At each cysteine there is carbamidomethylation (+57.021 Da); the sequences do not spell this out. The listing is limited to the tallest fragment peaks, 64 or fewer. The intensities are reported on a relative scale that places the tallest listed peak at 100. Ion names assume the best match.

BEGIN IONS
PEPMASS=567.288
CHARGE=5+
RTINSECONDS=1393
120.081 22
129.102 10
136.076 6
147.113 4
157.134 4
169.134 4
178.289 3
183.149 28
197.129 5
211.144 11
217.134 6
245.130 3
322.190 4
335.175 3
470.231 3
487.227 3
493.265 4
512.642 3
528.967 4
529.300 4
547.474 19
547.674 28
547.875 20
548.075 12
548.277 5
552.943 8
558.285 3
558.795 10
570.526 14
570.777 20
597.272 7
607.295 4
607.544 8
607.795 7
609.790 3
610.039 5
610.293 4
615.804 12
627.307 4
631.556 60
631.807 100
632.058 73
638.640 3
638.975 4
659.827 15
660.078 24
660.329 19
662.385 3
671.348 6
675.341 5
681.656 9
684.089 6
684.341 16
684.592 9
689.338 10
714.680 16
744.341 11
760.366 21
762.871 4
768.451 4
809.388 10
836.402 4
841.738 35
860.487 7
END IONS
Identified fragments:
m/z 493.27: y7^2+
m/z 552.94: y13^3+
m/z 638.64: y15^3+
m/z 681.66: y16^3+
m/z 714.68: y17^3+
m/z 760.37: y18^3+
m/z 809.39: y19^3+
m/z 841.74: y20^3+
m/z 547.47: y22^5+
m/z 197.13: b2
m/z 169.13: a2
m/z 120.08: F immonium
m/z 547.67: y22^5+ M+1
m/z 547.88: y22^5+ M+2
m/z 548.08: y22^5+ M+3
m/z 638.98: y15^3+ M+1
First choice: VPLPFHVEQEAREGEEWERELPR (prob. 0.90)
Modifications: none
Cleavages seen: 10 of 22
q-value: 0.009
Order not shown by the fragments: Q9-E10, A11-E16, W17-R23
Likely interfering peptide: ALSQRDPPHNNFFFFDGMK/4 at m/z 567.77, with y1 147.11, y3 335.18, y5 597.27, b6 671.35, y6 744.34

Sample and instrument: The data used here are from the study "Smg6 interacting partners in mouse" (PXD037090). The sample was obtained from Mus musculus. The sample: material: chromatoid body from testis; genotype: control (Smg6 floxed, Ngn3-Cre negative); extract: DDX4 immunoprecipitation (chromatoid body isolation). The proteins underwent trypsin digestion. Spectra were recorded on LTQ Orbitrap Elite using HCD fragmentation.